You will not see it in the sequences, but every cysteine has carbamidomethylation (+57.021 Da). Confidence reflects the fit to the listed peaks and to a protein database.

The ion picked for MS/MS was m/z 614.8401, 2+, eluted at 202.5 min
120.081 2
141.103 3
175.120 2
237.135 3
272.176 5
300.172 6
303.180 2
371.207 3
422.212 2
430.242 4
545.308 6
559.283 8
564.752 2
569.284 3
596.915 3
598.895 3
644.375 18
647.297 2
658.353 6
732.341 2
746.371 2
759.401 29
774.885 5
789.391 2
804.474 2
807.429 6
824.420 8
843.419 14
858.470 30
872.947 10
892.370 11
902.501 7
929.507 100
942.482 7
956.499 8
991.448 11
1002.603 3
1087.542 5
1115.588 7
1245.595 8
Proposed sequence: LWAVDVLEGAR [confident, 99%]
Mods: none; Elemental formula: C56H89N15O16; Mass error: +3.6 ppm; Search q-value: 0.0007; Source protein: WD domain, G-beta repeat-containing protein (BN1205_094390, B6KA99); Residues the ladder does not order: L7-E8, G9-A10
Assigned peaks: 175.120 [y1+], 303.180 [y3+], 545.308 [y5+], 644.375 [y6+], 759.401 [y7+], 858.470 [y8+], 929.507 [y9+], 1115.588 [y10+], 300.172 [b2+], 371.207 [b3+], 272.176 [a2+]

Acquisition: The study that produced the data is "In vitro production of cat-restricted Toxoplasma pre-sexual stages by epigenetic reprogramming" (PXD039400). Organisms in this study: Homo sapiens and Toxoplasma gondii RH. Sample conditions: strain: RH AP2XII-1 mAID / AP2XI-2 mAID; material: infected human foreskin fibroblast cells; genotype: AP2XII-1 and AP2XI-2 conditional double knockdown (auxin-inducible degron); treatment: indole-3-acetic acid (AP2 depletion); time: 48 h; medium: DMEM with 10% fetal bovine serum. Proteins were subjected to digestion with trypsin. What were the spectra measured on? Q Exactive HF.